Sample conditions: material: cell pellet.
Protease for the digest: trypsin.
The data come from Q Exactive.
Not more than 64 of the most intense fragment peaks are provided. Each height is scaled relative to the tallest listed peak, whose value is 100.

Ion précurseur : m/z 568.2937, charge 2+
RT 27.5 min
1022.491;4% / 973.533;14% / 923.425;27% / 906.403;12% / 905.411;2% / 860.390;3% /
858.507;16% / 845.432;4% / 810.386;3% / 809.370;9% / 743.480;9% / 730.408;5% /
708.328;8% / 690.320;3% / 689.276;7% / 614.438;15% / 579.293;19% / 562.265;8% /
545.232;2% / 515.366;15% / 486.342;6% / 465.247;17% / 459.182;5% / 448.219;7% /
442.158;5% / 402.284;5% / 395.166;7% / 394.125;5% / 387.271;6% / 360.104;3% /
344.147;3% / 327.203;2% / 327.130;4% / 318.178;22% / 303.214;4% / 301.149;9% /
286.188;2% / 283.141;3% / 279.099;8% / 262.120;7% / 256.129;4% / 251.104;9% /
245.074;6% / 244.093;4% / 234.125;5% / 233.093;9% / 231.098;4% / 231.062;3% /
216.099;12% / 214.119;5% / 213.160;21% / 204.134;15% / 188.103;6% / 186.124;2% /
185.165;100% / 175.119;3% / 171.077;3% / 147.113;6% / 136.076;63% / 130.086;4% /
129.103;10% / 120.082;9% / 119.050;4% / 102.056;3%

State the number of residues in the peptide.
It has 10 residues.

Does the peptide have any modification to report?
No, there is none to report.

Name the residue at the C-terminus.
Lysine, K.

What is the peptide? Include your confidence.
- IVNTENFNGK [confident]

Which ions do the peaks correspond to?
y1 = 147.11, y2 = 204.13, y3 = 318.18, y4 = 465.25, y5 = 579.29, y6 = 708.33, y7 = 809.37, y8 = 923.43, y9 = 1022.49, b2 = 213.16, b3 = 327.20, y1-H2O = 129.10, y1-NH3 = 130.09, y2-H2O = 186.12, y3-NH3 = 301.15, y4-NH3 = 448.22, y5-NH3 = 562.27, y6-H2O = 690.32, y8-H2O = 905.41, y8-NH3 = 906.40, a2 = 185.17, int NT-CO = 188.10, int VN = 214.12, int NT = 216.10, int TE = 231.10, int NF-CO = 234.13, int EN = 244.09, int NF = 262.12, int NTEN = 459.18, Imm-E = 102.06, Imm-F = 120.08
Probably co-isolated: YDDEVIVRK (2+, m/z 568.80): b2 = 279.10, y2 = 303.21, b3 = 394.13, y3 = 402.28, y4 = 515.37, y5 = 614.44, y6 = 743.48, y7 = 858.51, y8 = 973.53